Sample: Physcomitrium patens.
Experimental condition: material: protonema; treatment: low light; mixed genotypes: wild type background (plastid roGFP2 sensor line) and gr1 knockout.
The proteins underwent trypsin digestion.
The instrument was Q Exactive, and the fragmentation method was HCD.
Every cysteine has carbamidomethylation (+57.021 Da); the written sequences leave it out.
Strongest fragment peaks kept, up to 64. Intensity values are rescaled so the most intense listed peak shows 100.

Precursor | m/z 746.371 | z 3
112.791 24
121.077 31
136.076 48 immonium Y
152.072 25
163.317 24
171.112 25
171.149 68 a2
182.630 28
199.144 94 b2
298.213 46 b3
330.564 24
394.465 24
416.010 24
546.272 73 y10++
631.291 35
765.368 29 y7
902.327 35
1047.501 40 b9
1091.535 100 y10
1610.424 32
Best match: VVVIDDYQDVPTQSESALMK
Conf.: high, 90%
Also possible: -
Elemental formula: C97H157N23O35S | Backbone bonds with an ion: 5 of 19 | Protein match: Uncharacterized protein (LOC112285750, A9TQ45) | Location: 236-255 | Observed mass: 2236.091 Da | Stretches of unproven order: I4-D9, P11-Q13, S14-K20